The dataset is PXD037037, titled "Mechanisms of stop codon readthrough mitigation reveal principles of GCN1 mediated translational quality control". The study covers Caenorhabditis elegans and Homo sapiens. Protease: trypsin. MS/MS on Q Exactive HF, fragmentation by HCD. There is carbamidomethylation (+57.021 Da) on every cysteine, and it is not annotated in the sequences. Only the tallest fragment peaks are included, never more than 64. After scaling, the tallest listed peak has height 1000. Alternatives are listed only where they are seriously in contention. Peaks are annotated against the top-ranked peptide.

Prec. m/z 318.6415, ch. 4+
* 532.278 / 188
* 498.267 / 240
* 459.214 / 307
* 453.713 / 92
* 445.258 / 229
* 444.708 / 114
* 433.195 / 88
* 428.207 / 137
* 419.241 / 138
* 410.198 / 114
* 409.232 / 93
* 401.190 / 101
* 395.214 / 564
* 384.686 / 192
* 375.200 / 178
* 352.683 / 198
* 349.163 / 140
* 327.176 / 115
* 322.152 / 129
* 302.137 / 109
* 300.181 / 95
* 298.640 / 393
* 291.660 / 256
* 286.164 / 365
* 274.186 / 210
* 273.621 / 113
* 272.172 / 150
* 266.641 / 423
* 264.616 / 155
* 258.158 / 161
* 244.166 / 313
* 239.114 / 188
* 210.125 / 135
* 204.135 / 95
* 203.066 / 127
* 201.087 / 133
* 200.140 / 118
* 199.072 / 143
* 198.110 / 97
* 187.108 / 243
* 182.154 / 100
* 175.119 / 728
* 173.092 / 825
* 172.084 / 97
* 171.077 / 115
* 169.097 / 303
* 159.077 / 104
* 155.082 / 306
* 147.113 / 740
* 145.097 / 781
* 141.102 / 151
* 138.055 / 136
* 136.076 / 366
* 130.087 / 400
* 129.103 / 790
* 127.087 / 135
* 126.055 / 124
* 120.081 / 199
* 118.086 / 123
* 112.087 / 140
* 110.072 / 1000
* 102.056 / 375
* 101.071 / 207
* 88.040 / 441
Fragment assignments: 88.040 is immonium D; 102.056 is immonium E; 110.072 is immonium H; 112.087 is immonium R-NH3; 145.097 is a2; 155.082 is b2-H2O; 173.092 is b2; 175.119 is y1; 258.158 is y2-CH4SO; 266.641 is y4-CH4SO++; 298.640 is y4++; 302.137 is b3; 322.152 is y2; 349.163 is y5++; 352.683 is y6-CH4SO++; 384.686 is y6++; 395.214 is y3-CH4SO; 433.195 is y7-H2O++; 459.214 is y3; 532.278 is y4-CH4SO
Likeliest peptide: TAESDATHHM[Oxidation]R
Confidence: 99%
Close rivals: none
PTMs: oxidation on M10
Theoretical neutral mass: 1270.5360 Da
Precursor error: +0.7 ppm
Bond coverage: 8 of 10
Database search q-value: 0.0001
From protein: Endoplasmic reticulum transmembrane protein (4D656, G5EBI0)
Organism: Caenorhabditis elegans
Residues the ladder does not order: T1-A2, S4-D5